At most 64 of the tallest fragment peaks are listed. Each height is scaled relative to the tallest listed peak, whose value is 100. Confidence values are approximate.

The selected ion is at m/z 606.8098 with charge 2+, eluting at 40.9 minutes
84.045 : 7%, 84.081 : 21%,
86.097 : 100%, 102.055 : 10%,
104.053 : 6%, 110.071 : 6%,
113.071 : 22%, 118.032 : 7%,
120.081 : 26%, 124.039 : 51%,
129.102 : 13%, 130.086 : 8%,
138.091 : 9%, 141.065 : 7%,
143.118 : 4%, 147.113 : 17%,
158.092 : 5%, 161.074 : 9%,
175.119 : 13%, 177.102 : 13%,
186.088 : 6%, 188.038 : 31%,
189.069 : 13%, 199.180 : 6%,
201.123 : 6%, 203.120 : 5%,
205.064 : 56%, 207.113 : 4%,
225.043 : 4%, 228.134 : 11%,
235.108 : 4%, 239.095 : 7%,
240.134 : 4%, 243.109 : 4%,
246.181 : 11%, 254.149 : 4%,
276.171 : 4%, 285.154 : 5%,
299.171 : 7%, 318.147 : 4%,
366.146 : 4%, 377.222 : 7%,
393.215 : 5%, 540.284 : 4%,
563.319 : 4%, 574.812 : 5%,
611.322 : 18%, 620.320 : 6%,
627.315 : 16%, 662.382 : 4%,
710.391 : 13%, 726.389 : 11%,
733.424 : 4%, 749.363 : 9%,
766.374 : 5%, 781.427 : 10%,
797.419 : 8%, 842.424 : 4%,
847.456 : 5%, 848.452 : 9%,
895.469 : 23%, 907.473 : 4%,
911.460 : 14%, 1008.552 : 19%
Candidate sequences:
#1 GM(+15.99)INAVSFMVK [99%]
Elemental formula: C53H89N13O15S2 | Calculated monoisotopic mass: 1211.6043 Da | Precursor mass error: +0.7 ppm | Bonds covered: 8 of 10 | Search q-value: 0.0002 | Neutral mass: 1211.605 Da | Residues the ladder does not order: G1-M2, S7-F8
Annotated peaks:
84.081: K-NH3 immonium
86.097: L/I immonium
104.053: M immonium
120.081: F immonium
129.102: y1-H2O
130.086: y1-NH3
141.065: b2-CH4SO
147.113: y1
158.092: internal NA-CO
186.088: internal NA
205.064: b2
207.113: internal SF-CO
228.134: internal IN
235.108: internal SF
246.181: y2
254.149: b3-CH4SO
285.154: internal NAV
299.171: internal INA
318.147: b3
366.146: internal SFM
377.222: y3
574.812: precursor-CH4SO^2+
611.322: y5
710.391: y6
781.427: y7
895.469: y8
1008.552: y9

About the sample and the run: Protease for the digest: trypsin. Fragmentation mode: HCD.